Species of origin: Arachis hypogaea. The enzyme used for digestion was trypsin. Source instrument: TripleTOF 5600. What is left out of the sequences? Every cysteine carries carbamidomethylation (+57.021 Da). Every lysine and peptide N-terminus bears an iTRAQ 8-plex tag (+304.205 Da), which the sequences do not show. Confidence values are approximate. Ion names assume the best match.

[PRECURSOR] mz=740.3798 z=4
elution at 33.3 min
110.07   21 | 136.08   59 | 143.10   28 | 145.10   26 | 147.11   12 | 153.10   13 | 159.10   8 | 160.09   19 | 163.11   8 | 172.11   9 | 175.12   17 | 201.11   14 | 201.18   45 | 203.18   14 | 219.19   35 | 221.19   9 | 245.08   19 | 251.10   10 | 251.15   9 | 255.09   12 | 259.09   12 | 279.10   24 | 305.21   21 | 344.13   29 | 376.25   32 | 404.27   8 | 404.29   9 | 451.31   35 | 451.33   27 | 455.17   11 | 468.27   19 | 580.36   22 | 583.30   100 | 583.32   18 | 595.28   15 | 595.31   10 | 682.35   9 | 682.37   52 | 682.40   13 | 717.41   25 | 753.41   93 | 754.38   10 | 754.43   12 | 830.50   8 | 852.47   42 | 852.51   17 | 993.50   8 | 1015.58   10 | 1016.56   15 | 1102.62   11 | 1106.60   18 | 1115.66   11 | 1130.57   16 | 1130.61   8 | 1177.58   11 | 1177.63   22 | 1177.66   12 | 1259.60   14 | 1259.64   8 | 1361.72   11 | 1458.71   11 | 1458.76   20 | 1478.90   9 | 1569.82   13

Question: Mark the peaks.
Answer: 110.07 Imm-H; 136.08 Imm-Y; 245.08 internal DE; 251.10 internal YD-CO; 251.15 internal LH; 279.10 internal YD; 305.21 tag ion; 344.13 internal PMD; 451.31 y1; 468.27 b1; 580.36 y2; 583.30 b2; 682.37 b3; 753.41 b4; 830.50 y4; 852.47 b5; 1016.56 y6; 1130.57 b7; 1259.60 b8; 1361.72 y9; 1458.76 y10; 1569.82 y11-NH3

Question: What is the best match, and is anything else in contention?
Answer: YDVAVYDEIQPMDVGELHEK
P(correct): 0.99

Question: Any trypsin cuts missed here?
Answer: None.